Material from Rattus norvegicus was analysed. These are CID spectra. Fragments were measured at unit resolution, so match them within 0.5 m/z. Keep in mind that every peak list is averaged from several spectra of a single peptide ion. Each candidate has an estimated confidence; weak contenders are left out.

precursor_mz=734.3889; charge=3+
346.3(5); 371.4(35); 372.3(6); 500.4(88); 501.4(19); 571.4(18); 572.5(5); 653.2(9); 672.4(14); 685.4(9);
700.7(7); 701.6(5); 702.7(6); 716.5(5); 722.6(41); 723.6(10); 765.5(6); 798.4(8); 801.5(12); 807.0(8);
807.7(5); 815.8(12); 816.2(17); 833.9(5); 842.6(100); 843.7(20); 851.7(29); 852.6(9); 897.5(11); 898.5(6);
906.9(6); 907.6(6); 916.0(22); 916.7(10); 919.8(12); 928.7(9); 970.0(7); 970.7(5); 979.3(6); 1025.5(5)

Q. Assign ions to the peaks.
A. 346.3 b3 | 371.4 y3 | 372.3 y3+i | 500.4 y4 | 501.4 y4+i | 571.4 y5 | 572.5 y5+i | 653.2 y11²⁺ | 672.4 y6 | 685.4 b6 | 702.7 y12²⁺ | 765.5 b13²⁺ | 798.4 b7 | 801.5 y7 | 807.0 b14-H2O²⁺ | 816.2 b14²⁺ | 842.6 b15-H2O²⁺ | 851.7 b15²⁺ | 897.5 b8 or y8-NH3 | 916.0 b16²⁺ | 928.7 y16²⁺ | 979.3 y17²⁺ | 1025.5 b9

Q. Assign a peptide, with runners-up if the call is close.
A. MLTPLELVQFDIETAEPVR (99%)

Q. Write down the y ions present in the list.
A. y3, y4, y5, y6, y7, y11, y12, y16 and y17.

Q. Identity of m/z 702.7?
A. At m/z 702.7: y12²⁺, corresponding to the last 12 residues (VQFDIETAEPVR), charge 2+.